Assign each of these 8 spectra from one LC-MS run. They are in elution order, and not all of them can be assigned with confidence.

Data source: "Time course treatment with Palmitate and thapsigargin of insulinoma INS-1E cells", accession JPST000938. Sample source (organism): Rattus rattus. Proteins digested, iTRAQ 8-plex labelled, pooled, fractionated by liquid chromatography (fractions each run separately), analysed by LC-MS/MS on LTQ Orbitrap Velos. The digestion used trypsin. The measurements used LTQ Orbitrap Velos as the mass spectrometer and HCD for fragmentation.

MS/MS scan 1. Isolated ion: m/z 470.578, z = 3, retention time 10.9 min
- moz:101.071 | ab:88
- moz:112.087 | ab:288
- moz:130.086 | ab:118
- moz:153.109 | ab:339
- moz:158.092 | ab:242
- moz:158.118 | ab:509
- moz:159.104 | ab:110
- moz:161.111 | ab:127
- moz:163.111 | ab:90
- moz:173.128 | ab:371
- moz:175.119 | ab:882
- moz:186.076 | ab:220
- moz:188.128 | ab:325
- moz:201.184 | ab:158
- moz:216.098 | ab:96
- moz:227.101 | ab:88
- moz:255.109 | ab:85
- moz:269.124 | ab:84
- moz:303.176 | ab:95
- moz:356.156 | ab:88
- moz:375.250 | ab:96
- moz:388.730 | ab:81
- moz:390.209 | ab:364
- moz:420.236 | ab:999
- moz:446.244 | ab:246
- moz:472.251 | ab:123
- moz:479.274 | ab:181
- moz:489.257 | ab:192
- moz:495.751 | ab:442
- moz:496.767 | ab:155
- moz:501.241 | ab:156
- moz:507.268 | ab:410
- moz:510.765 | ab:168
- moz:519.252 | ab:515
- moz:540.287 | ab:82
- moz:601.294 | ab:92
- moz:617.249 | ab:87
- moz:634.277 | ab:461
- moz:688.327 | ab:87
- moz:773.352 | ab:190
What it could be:
  (+304.21)-DSLRDESQR, probability 0.95
Intensity explained: 66%; Protein: Coiled-coil domain-containing protein 43 (Ccdc43, Q5BK07)
Identified fragments:
175.119  y1
303.176  y2
390.209  y3
519.252  y4
634.277  y5
495.751  y8 2+
420.236  b1
507.268  b2
388.730  b4 2+
446.244  b5 2+
510.765  b6 2+
158.092  y1-NH3
501.241  y4-H2O
617.249  y5-NH3
773.352  y6-NH3
489.257  b2-H2O
479.274  a2
216.098  internal SQ
472.251  internal SLRD
101.071  immonium Q
112.087  immonium R-NH3

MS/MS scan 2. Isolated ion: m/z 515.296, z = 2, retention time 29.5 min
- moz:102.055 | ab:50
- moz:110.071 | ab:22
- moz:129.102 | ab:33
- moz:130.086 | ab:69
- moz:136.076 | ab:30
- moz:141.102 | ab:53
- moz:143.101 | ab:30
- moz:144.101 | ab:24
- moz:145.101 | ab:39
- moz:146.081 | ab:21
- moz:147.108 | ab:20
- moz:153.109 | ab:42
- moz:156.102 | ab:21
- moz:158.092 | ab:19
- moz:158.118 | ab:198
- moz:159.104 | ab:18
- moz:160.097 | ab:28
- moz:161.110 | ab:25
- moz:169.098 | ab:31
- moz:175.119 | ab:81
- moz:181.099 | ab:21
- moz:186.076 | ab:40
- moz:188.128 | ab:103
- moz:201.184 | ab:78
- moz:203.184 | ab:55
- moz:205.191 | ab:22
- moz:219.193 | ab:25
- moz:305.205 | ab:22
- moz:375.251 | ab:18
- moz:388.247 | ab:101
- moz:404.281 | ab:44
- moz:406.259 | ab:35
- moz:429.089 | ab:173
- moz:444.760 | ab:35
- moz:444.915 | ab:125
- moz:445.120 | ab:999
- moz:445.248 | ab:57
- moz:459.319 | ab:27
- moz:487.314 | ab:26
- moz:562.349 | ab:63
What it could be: no reliable match

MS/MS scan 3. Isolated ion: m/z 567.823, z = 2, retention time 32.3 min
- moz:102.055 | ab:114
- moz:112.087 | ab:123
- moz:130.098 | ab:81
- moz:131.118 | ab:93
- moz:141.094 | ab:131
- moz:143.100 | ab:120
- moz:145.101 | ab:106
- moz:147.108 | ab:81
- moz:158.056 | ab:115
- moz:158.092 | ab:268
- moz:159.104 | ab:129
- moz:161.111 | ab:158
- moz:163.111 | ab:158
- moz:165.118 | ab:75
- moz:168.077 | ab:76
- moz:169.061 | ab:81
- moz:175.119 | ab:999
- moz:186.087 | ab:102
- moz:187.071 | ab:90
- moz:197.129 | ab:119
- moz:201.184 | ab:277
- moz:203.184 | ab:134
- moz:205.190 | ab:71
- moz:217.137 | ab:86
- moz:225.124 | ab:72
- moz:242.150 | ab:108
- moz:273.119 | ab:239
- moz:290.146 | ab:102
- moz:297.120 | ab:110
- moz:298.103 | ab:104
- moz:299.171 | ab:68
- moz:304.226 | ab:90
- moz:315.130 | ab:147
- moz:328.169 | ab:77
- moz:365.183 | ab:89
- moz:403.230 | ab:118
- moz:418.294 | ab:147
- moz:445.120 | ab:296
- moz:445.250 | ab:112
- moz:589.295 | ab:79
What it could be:
  (+304.21)-LQGEIDR, probability 0.45
  (+304.21)-LQGELDR, probability 0.45
These differ only by I and L, which have the same mass.
Identified fragments, taking the likeliest candidate:
175.119  y1
290.146  y2
403.230  y3
589.295  y5
418.294  b1
158.092  y1-NH3
273.119  y2-NH3
297.120  internal QGE-H2O
315.130  internal QGE
102.055  immonium E
112.087  immonium R-NH3

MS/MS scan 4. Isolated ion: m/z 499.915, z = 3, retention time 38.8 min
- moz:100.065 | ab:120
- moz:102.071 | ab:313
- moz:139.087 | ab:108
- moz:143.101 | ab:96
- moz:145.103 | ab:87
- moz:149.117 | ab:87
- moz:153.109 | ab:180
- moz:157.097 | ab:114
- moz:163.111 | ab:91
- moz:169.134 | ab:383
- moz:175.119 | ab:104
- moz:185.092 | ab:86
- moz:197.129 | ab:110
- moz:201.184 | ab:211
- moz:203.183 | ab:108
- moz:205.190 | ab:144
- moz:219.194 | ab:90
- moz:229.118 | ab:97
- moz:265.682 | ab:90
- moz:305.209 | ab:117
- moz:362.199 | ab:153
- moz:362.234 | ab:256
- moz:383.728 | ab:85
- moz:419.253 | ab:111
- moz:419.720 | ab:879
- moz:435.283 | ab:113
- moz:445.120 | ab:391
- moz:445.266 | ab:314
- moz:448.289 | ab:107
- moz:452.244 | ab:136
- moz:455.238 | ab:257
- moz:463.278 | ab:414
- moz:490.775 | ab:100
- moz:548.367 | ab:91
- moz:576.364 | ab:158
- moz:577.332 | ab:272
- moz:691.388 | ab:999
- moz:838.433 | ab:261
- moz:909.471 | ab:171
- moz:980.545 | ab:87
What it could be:
  (+304.21)-M(+15.99)GTLNMEEPR, probability 0.60
Identified fragments:
175.119  y1
452.244  b1
445.266  b2-CH4SO
305.209  tag ion

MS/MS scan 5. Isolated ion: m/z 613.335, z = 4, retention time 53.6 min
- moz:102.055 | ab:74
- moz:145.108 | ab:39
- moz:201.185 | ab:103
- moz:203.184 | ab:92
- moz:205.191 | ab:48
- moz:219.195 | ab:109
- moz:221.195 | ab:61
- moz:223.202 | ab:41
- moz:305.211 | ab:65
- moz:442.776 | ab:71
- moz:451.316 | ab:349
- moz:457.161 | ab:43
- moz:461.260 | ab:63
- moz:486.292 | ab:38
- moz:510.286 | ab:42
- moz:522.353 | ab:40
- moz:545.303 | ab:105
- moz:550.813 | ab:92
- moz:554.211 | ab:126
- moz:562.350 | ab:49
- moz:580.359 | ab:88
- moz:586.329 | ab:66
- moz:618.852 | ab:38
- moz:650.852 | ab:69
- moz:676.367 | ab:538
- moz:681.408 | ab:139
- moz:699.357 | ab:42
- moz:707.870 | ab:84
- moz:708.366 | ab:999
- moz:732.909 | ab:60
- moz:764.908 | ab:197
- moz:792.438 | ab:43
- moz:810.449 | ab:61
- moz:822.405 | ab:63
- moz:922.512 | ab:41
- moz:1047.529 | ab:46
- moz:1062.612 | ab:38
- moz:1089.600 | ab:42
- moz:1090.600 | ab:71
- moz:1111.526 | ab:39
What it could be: unidentified

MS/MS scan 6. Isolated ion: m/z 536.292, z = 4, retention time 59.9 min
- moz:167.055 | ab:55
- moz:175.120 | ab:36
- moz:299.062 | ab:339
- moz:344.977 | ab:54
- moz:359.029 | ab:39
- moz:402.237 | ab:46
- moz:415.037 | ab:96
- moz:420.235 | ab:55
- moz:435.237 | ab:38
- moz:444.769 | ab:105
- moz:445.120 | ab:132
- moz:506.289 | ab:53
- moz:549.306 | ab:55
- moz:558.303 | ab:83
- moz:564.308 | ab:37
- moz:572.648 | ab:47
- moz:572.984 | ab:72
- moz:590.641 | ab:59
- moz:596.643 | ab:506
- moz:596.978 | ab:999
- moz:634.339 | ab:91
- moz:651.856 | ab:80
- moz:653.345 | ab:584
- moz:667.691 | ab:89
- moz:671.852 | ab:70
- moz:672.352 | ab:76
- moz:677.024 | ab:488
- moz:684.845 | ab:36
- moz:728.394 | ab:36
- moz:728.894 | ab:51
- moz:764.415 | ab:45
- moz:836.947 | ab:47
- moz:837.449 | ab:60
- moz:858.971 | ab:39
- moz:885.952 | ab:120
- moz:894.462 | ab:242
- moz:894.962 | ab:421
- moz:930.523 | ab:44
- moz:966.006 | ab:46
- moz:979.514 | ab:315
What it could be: unidentified

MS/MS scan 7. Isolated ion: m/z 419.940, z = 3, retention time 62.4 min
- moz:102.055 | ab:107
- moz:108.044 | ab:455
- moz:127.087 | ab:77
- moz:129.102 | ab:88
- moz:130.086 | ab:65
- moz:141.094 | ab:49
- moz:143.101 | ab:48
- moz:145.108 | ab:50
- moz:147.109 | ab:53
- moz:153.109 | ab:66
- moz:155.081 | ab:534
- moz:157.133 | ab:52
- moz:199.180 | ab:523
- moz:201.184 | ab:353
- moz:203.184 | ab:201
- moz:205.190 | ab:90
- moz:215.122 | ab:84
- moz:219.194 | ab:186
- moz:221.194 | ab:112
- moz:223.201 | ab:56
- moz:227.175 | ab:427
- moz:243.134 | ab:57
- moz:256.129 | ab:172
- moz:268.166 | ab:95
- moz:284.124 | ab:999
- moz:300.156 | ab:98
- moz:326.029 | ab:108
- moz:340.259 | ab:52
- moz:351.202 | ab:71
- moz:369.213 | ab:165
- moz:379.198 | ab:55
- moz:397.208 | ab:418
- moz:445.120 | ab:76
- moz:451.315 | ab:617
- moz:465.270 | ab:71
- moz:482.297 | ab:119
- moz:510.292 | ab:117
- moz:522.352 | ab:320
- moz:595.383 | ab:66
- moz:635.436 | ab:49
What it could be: no peptide assigned

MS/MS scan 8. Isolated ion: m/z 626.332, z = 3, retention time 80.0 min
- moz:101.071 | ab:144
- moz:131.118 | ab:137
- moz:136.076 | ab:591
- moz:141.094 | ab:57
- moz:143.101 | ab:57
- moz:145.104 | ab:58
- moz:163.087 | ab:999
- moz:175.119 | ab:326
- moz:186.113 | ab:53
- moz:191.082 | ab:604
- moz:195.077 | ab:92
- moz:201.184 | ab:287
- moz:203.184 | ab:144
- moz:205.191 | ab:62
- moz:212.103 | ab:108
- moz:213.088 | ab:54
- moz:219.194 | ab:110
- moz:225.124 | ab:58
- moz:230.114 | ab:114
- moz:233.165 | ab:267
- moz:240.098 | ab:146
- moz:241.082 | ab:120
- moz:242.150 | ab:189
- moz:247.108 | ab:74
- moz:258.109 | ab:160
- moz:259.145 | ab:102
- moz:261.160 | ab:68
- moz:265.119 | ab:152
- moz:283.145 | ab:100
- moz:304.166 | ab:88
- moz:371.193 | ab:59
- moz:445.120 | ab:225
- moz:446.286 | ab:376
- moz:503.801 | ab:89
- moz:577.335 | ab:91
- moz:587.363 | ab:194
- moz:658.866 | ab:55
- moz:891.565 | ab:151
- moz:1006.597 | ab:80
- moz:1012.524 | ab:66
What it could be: not identified